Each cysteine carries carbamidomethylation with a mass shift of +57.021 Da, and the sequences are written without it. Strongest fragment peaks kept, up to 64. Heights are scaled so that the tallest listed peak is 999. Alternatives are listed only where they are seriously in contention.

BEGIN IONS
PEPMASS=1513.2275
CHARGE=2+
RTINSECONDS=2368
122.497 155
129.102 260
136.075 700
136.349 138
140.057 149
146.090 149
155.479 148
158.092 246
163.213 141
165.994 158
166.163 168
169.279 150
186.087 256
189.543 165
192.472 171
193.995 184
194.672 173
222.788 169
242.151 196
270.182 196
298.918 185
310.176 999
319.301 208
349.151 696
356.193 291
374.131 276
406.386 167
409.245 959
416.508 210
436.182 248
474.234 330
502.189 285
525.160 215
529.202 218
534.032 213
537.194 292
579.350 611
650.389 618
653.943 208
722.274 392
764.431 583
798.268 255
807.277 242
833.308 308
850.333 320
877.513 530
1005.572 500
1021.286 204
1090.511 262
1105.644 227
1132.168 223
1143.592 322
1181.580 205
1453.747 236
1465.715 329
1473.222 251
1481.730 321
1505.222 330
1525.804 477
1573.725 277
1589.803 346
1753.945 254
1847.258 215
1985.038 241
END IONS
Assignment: NAYSNGDQPVYNIHNSM[+15.9949]VQLNAGIVYK
Assignment confidence: 98%
Mass error: +0.2 ppm
Intensity explained: 56%
Bonds covered: 13 of 26
Precursor neutral mass: 3024.440 Da
Stretches of unproven order: N1-A2, N5-D7, P9-I13, H14-V18, G23-I24, Y26-K27
Explained peaks:
y1-H2O 129.102
imm. Y 136.075
a2 158.092
b2 186.087
internal QL 242.151
internal GIV 270.182
y2 310.176
b3 349.151
internal QLN 356.193
internal SNGD 374.131
y3 409.245
b4 436.182
internal PVYN 474.234
y5 579.350
y6 650.389
b7 722.274
y7 764.431
b8-NH3 833.308
b8 850.333
y8 877.513
y9 1005.572
y20-H2O 2+ 1143.592
y14-CH4SO 1525.804
y14 1589.803

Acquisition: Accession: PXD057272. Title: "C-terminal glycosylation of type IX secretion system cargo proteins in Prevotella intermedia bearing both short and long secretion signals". Sample: Prevotella intermedia ATCC 25611 = DSM 20706. Conditions of this sample: strain: ATCC 25611; medium: brain-heart infusion and tryptic soy broth with hemin, vitamin K and cysteine; time: 24 h growth. Protein digestion was performed with trypsin. The instrument in this experiment was Orbitrap Fusion Lumos.